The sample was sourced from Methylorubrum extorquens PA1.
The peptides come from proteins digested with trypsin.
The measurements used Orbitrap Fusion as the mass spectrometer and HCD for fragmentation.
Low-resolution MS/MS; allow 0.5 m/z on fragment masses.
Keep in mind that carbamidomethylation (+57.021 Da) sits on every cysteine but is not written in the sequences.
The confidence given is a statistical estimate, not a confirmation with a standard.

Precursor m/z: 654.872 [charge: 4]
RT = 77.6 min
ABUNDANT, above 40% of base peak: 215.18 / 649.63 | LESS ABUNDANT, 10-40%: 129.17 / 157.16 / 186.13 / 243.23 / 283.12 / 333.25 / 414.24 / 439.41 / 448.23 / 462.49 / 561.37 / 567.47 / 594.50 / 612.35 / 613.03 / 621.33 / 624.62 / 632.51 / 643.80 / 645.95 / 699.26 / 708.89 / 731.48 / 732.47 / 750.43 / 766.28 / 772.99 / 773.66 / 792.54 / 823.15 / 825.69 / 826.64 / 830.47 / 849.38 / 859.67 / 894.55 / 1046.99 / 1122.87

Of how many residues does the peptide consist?
24 residues in total.

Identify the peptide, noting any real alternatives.
IEPGKPVAAEVKPLEVEVVALDWK (confident)

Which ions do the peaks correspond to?
- 215.18: a2
- 1046.99: y19++
- 632.51: y5
- 243.23: b2
- 129.17: y1-H2O
- 333.25: y2
- 792.54: b8
- 731.48: y6
- 699.26: y12++
- 830.47: y7
- 561.37: y4
- 594.50: y10++ or a6
- 448.23: y3

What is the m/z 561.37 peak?
Identity of m/z 561.37: y4 - the last 4 residues (LDWK), charge 1+.

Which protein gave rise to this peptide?
Ubiquinol oxidase polypeptide II (BK022_07695, A0A1S1P7T6), residues 140 to 163 (shared; other genes: 1).